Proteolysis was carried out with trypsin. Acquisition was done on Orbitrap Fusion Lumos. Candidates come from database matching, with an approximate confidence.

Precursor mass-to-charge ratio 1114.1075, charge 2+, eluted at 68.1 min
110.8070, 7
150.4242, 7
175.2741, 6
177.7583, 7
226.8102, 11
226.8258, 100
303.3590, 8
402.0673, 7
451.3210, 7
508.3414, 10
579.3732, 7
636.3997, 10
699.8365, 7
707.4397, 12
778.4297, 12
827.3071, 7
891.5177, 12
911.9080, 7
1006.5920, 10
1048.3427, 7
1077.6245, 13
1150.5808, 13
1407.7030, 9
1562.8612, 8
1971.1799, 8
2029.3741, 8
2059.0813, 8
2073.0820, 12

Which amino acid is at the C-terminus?
It is lysine (K).

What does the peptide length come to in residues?
Residues: 18.

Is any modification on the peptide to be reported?
Yes. The peptide carries the following: a TMTpro tag on the N-terminus and a TMTpro tag on K18.

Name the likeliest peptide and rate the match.
(tmtpro)-EGSSLLGSDAGELAGAGK(tmtpro) [near certain, 99%]

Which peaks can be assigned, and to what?
- 451.32: y1
- 508.34: y2
- 579.37: y3
- 636.40: y4
- 707.44: y5
- 778.43: b5
- 891.52: b6
- 1006.59: y8
- 1077.62: y9
- 1150.58: b9
- 1407.70: b12
- 1562.86: y14

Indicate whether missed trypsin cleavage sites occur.
Missed cleavages: none.